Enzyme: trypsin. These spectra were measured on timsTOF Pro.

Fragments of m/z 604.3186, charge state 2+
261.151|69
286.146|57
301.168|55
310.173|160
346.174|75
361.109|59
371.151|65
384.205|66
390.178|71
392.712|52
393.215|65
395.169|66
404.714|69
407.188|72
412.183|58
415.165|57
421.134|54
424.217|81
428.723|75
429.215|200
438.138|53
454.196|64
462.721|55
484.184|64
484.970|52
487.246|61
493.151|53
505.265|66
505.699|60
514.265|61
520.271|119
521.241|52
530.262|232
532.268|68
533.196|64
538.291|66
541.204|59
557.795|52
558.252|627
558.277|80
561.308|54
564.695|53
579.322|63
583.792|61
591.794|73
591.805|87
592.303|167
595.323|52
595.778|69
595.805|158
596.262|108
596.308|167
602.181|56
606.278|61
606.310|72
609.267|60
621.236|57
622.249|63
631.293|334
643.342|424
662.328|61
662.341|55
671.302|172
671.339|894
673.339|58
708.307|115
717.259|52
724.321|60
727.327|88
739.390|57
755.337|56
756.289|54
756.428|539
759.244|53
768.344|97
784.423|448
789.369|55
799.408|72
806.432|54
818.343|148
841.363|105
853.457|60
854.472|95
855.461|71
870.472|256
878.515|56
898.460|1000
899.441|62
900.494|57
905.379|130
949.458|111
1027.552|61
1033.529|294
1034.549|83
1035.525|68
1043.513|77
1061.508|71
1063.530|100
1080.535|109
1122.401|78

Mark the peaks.
310.173: y2 +YK, 424.217: y3 +N, 429.215: b4, 558.252: b5 +E, 671.339: b6 +L, 784.423: b7 +L, 392.712: b7(2+), 898.460: b8 +N, 1061.508: b9 +Y, 407.188: y3-17, 520.271: y4-17, 1033.529: y9-18, 412.183: b4-17, 384.205: b7-17(2+), 1043.513: b9-18, 530.262: a5, 643.342: a6, 756.428: a7, 870.472: a8, 595.323: p-18(2+), 595.805: p-17(2+), 596.308: p-17(2+) iso1

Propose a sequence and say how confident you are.
RGSQELLNYK
Confidence: 0.98
Alternatives: n/a